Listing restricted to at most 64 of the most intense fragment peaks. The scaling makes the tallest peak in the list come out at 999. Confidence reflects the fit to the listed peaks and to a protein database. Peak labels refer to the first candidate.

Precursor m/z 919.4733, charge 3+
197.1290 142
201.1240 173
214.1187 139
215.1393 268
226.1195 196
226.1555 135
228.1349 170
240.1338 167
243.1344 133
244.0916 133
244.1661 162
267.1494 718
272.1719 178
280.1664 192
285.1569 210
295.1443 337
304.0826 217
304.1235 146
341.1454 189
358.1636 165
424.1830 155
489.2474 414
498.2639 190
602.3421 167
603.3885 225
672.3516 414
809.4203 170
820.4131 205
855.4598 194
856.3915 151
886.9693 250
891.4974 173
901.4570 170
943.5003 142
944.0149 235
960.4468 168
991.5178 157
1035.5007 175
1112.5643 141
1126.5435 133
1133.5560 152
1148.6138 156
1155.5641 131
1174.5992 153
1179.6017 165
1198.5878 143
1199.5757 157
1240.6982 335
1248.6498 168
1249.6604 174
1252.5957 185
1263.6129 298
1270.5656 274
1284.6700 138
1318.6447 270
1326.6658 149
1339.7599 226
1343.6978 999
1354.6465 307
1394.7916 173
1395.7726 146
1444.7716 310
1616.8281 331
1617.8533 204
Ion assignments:
489.2474: y4
602.3421: y5
1133.5560: y10
1343.6978: y12
672.3516: y12(2+)
1444.7716: y13
1616.8281: y15
886.9693: y17(2+)
943.5003: y18(2+)
295.1443: b2
424.1830: b3
1248.6498: b23(2+)
1326.6658: y12-NH3
1174.5992: b22-NH3(2+)
267.1494: a2
Shortlist:
1. FFENSFVLGVTATPLSSNKDLPMNK (prob. 90%)
Elemental formula: C125H194N30O38S
Theoretical neutral mass: 2755.3891 Da
Mass error: +3.3 ppm
Explained intensity: 35%
Bond coverage: 11 of 24
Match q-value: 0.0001
Neutral mass: 2755.398 Da

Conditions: Source organism: Maribacter sp. MAR_2009_72. Conditions of this sample: strain: MAR_2009_72 (DSM 29384); material: cells; medium: HaHa_100V with 0.3 g/L casamino acids; treatment: galactose; dose: 2 g/L; time: harvest at OD600 0.25. The enzyme used for digestion was trypsin. Which instrument and fragmentation? Q Exactive HF and HCD.